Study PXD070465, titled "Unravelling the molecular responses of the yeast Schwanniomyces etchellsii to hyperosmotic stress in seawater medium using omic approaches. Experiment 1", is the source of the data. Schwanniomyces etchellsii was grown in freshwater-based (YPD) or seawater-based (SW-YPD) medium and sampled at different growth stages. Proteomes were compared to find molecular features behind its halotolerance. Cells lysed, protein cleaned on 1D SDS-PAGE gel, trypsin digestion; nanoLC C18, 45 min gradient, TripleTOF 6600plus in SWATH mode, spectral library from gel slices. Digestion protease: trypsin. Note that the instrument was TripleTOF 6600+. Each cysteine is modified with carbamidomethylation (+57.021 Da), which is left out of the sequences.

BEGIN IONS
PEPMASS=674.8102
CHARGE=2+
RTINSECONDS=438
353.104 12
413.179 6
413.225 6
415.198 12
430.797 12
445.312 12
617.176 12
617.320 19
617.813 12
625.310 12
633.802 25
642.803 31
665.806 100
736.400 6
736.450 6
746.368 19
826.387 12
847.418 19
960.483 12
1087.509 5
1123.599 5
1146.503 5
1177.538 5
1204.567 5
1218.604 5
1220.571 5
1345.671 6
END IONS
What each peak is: 413.225 = y3 +HTR, 746.368 = y6 +M[+15.9949]VS, 847.418 = y7 +T, 960.483 = y8 +L, 415.198 = y7-H2O²⁺, 665.806 = prec-H2O²⁺
Proposed peptide: EGSDLTM[+15.9949]VSHTR
Match probability: 0.90
Mods: oxidation on M7
Formula: C53H89N17O22S
Theoretical neutral mass: 1347.6089 Da
Precursor error: -2.2 ppm
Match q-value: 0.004
Measured neutral mass: 1347.606 Da